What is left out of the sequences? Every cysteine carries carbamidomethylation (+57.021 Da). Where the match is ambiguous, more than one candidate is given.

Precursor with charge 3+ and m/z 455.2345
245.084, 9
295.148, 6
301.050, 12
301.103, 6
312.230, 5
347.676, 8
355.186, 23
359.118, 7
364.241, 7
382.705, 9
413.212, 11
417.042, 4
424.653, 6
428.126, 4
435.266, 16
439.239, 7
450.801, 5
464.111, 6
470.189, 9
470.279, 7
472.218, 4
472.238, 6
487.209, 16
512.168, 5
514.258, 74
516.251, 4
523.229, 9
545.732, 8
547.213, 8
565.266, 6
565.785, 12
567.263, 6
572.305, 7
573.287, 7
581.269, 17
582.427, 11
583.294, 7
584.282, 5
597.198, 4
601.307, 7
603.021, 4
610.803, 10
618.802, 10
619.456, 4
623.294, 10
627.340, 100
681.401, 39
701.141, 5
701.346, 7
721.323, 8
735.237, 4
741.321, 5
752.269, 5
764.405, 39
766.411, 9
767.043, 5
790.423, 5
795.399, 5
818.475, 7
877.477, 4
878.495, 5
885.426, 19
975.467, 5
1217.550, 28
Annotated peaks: 514.26 y4 | 627.34 y5 | 764.41 y6 | 382.71 y6(2+) | 877.48 y7 | 439.24 y7(2+) | 487.21 b4 | 295.15 y2-17 | 470.19 b4-17 | 359.12 int(DEN)
Sequences that fit:
1. KDENLHLAMHR	highly likely, 90%
Calculated monoisotopic mass: 1362.6827 Da | Intensity explained: 37% | Cleavages seen: 4 of 10 | Taxon: Brucella abortus

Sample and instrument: Organism(s): Brucella abortus. Sample conditions: material: cell lysate; extract: Strep-tag affinity pull-down of MpcA (MagStrep XT beads). The proteins underwent trypsin digestion. The mass spectrometer used for acquisition was timsTOF Pro.